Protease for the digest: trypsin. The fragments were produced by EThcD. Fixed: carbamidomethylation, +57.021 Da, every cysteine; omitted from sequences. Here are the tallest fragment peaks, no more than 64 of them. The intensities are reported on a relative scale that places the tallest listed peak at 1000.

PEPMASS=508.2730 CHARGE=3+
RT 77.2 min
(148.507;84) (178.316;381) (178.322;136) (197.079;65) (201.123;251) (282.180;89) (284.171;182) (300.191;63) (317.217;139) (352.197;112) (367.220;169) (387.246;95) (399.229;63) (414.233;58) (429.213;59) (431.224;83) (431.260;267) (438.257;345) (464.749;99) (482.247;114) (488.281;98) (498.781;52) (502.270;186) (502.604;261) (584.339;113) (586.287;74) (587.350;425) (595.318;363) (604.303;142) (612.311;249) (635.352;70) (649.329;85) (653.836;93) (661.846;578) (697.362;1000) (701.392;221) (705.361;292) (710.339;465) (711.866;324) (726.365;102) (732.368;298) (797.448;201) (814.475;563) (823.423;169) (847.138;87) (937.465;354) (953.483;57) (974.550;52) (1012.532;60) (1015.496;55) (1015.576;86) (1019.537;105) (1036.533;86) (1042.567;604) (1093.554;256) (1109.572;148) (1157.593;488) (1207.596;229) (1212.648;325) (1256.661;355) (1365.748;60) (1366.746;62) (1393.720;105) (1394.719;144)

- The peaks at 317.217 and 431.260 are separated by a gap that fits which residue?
  The distance between the peaks is 114.043, which fits the residue mass of asparagine (N), 114.043.

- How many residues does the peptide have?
  14 residues.

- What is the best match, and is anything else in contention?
  LSVNGVNIMPDVHK
Posterior probability: 0.99

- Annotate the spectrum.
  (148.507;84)[none] (178.316;381)[none] (178.322;136)[none] (197.079;65)[none] (201.123;251)[b2] (282.180;89)[b3-H2O] (284.171;182)[y2] (300.191;63)[b3] (317.217;139)[c3] (352.197;112)[none] (367.220;169)[z3] (387.246;95)[none] (399.229;63)[none] (414.233;58)[b4] (429.213;59)[none] (431.224;83)[none] (431.260;267)[c4] (438.257;345)[none] (464.749;99)[none] (482.247;114)[z4] (488.281;98)[c5] (498.781;52)[none] (502.270;186)[p-H2O+++] (502.604;261)[p-H2O+++ isotope] (584.339;113)[none] (586.287;74)[none] (587.350;425)[c6] (595.318;363)[y5] (604.303;142)[z11++] (612.311;249)[y11++] (635.352;70)[none] (649.329;85)[none] (653.836;93)[z12++] (661.846;578)[y12++] (697.362;1000)[c13++] (701.392;221)[c7] (705.361;292)[y13++] (710.339;465)[z6] (711.866;324)[none] (726.365;102)[none] (732.368;298)[none] (797.448;201)[b8] (814.475;563)[c8] (823.423;169)[z7] (847.138;87)[none] (937.465;354)[z8] (953.483;57)[y8] (974.550;52)[none] (1012.532;60)[none] (1015.496;55)[none] (1015.576;86)[none] (1019.537;105)[none] (1036.533;86)[z9] (1042.567;604)[c10] (1093.554;256)[z10] (1109.572;148)[y10] (1157.593;488)[c11] (1207.596;229)[z11] (1212.648;325)[none] (1256.661;355)[c12] (1365.748;60)[none] (1366.746;62)[none] (1393.720;105)[c13] (1394.719;144)[c13 isotope]

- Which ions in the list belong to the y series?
  y2, y5, y8, y10, y11, y12 and y13.

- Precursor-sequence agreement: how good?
  -0.1 ppm, based on a calculated m/z of 508.2731.

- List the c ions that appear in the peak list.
  c3, c4, c5, c6, c7, c8, c10, c11, c12 and c13.

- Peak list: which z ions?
  z3, z4, z6, z7, z8, z9, z10, z11 and z12.